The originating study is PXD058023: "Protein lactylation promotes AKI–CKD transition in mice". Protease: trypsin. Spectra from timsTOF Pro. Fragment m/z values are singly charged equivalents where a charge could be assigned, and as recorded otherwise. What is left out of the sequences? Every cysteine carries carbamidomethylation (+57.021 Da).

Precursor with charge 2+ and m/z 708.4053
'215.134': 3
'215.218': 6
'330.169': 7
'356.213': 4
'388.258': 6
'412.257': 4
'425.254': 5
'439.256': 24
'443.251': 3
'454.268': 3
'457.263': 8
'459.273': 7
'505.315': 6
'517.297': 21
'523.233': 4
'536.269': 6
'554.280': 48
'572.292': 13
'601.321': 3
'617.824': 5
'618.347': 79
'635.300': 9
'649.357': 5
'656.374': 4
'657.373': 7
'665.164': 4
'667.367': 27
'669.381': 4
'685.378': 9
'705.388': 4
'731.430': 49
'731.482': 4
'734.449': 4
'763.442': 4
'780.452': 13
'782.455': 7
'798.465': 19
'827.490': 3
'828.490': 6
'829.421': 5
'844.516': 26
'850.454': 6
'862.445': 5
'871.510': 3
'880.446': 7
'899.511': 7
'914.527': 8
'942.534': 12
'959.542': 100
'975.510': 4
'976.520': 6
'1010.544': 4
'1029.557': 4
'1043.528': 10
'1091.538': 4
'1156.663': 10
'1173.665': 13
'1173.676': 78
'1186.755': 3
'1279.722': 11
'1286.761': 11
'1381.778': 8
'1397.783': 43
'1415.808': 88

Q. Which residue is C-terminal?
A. It is lysine (K).

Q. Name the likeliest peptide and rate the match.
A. ELK[+86.0368]DLLTELQK
Estimated probability: 0.90

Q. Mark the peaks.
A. 388.258: y3; 517.297: y4; 618.347: y5; 731.430: y6; 844.516: y7; 959.542: y8; 1173.676: y9; 1286.761: y10; 457.263: b3; 572.292: b4; 685.378: b5; 798.465: b6; 899.511: b7; 601.321: y5-NH3; 827.490: y7-NH3; 439.256: b3-H2O; 554.280: b4-H2O; 667.367: b5-H2O; 780.452: b6-H2O; 1010.544: b8-H2O; 871.510: a7; 1415.808: prec; 330.169: internal K[+86.0368]D; 443.251: internal LK[+86.0368]D

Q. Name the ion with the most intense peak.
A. m/z 959.542: y8, the last 8 residues (DLLTELQK), charge 1+.

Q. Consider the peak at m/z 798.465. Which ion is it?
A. You are looking at b6 at m/z 798.465, which corresponds to the first 6 residues (ELKDLL), charge 1+.

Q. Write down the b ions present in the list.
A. b3, b4, b5, b6 and b7.

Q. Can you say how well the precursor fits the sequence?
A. Compared with the calculated m/z (708.4032), the error amounts to +2.9 ppm.